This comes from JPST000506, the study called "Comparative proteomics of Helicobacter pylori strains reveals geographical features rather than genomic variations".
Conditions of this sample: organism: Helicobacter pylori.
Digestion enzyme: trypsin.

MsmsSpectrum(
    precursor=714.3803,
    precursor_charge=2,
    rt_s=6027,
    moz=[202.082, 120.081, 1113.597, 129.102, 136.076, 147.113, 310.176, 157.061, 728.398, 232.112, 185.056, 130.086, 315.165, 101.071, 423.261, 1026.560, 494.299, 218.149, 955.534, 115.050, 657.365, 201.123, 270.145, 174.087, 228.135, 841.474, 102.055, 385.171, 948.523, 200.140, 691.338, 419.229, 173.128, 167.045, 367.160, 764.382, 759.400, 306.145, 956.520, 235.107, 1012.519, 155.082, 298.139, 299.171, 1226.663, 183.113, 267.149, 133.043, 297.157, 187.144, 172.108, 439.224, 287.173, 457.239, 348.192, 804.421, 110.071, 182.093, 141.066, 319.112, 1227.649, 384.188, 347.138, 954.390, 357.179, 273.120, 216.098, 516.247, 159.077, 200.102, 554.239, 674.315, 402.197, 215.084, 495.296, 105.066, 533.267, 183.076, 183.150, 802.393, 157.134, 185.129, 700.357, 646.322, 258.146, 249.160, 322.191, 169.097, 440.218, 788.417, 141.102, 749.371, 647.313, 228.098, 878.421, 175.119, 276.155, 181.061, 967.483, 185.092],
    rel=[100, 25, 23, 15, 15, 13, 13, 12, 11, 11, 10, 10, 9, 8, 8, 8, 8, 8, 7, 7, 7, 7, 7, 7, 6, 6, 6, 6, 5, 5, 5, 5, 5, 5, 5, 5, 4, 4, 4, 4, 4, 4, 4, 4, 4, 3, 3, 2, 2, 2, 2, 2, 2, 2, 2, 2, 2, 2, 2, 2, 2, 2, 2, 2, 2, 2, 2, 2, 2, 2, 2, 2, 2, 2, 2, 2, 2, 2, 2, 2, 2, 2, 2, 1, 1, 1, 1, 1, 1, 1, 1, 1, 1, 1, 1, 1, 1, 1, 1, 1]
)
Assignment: SNISANLAYALYK, firm
Modifications: none
Error: +0.3 ppm
Backbone bonds with an ion: 11 of 12
From protein: Flagellum site-determining protein YlxH (ylxH, A0AAE7PMA9)
Location: 42-54
Measured neutral mass: 1426.746 Da
Annotated peaks: 147.113 (y1), 310.176 (y2), 423.261 (y3), 494.299 (y4), 657.365 (y5), 728.398 (y6), 841.474 (y7), 955.534 (y8), 1026.560 (y9), 1113.597 (y10), 1226.663 (y11), 202.082 (b2), 315.165 (b3), 402.197 (b4), 700.357 (b7), 129.102 (y1-H2O), 130.086 (y1-NH3), 185.056 (b2-NH3), 297.157 (b3-H2O), 298.139 (b3-NH3), 384.188 (b4-H2O), 385.171 (b4-NH3), 174.087 (a2), 287.173 (a3), 141.066 (int SA-H2O), 157.134 (int LA-CO), 159.077 (int SA), 173.128 (int IS-CO), 183.113 (int IS-H2O), 185.129 (int LA), 200.140 (int NI-CO), 201.123 (int IS), 228.135 (int NI), 235.107 (int AY), 273.120 (int SAN), 299.171 (int ANL), 306.145 (int AYA), 348.192 (int LAY), 419.229 (int LAYA), 136.076 (immonium Y)